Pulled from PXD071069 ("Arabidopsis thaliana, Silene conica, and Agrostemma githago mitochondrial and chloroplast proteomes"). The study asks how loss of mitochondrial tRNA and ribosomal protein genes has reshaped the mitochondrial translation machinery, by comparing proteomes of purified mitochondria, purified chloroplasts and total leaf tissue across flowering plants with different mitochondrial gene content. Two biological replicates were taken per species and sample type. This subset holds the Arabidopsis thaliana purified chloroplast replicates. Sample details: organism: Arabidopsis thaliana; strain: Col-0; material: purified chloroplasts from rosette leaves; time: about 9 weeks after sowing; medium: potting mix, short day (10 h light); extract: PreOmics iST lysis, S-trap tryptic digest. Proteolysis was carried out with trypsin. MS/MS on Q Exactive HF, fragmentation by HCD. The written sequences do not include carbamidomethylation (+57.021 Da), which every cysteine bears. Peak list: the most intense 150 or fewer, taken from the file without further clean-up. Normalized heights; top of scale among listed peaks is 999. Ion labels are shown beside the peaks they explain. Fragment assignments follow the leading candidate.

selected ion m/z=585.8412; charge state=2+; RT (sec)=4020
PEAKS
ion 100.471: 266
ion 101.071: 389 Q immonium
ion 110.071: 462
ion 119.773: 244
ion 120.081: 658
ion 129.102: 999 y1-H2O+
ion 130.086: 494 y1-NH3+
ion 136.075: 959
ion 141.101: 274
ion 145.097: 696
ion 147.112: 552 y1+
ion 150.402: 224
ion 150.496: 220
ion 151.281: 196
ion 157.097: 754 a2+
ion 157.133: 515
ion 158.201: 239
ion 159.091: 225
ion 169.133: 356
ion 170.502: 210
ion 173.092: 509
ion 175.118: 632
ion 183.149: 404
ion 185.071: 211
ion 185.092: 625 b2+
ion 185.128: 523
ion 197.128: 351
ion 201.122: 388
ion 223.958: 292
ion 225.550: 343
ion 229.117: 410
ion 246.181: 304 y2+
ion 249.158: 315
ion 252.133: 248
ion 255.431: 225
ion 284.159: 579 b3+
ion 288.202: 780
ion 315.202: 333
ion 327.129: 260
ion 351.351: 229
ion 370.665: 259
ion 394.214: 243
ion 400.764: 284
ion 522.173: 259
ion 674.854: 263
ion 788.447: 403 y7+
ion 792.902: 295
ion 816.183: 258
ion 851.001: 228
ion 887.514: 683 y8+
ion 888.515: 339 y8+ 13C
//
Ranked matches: {"SPVVSVQEVVK": "secure, 99%"}
Modified residues: none
Molecular formula: C52H91N13O17
Share of listed intensity explained: 30%
Backbone bonds with an ion: 5 of 10
Neutral mass: 1169.668 Da